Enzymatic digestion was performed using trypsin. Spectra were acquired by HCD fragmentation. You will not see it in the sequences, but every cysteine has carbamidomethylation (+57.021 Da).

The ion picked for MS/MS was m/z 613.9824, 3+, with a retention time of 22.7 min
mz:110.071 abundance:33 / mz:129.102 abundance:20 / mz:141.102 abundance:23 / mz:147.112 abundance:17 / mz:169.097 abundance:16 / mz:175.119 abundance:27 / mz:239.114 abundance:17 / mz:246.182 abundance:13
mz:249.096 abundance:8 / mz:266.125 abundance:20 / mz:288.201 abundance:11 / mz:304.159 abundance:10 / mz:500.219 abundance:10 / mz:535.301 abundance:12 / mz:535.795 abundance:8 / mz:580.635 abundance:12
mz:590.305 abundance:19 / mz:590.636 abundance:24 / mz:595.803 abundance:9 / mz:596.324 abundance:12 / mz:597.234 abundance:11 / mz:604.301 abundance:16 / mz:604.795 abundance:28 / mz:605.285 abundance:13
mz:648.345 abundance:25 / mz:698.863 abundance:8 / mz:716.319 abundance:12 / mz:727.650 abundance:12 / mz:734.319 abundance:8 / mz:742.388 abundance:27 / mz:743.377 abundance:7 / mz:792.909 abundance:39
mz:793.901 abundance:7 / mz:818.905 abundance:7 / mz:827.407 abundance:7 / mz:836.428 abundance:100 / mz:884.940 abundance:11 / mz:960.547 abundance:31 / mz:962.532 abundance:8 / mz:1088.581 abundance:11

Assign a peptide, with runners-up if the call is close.
  APSTSTPEPTRKPWER [99%]

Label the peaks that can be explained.
* 175.119 = y1
* 304.159 = y2
* 535.301 = y8++
* 648.345 = y10++
* 698.863 = y11++
* 742.388 = y12++
* 792.909 = y13++
* 836.428 = y14++
* 884.940 = y15++
* 590.305 = y15+++
* 169.097 = b2
* 827.407 = y14-H2O++
* 141.102 = a2
* 590.636 = y15+++ 13C